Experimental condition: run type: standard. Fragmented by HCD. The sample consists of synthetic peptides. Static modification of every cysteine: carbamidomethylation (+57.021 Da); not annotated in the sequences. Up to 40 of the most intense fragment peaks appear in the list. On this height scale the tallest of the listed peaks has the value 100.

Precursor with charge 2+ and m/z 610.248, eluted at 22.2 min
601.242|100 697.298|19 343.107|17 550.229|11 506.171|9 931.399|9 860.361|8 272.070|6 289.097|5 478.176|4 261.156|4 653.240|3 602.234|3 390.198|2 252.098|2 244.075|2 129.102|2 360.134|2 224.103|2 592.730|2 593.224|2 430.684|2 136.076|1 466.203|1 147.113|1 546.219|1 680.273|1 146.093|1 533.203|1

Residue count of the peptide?
Length: 9 residues.

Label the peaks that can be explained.
y1 +K 147.11; y2 +N 261.16; y3 +E 390.20; y4 +C 550.23; y5 +F 697.30; y6 +Y 860.36; y6^2 430.68; y7 +A 931.40; y7^2 466.20; y8^2 +C 546.22; b2 +QC 289.10; b3 +A 360.13; y1-H2O 129.10; y4-NH3 533.20; y5-NH3 680.27; b2-NH3 272.07; b3-NH3 343.11; b4-NH3 506.17; b5-NH3 653.24; prec-H2O^2 601.24; imm. Y 136.08

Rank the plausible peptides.
QCAYFCENK (almost certain)

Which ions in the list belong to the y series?
y1, y2, y3, y4, y5, y6, y7 and y8.

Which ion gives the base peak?
m/z 601.242 is labelled prec-H2O^2, which refers to the whole peptide after loss of water.

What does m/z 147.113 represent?
Peak at m/z 147.113, assigned y1: the last residue (K), charge 1+.

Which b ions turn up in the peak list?
b2 and b3.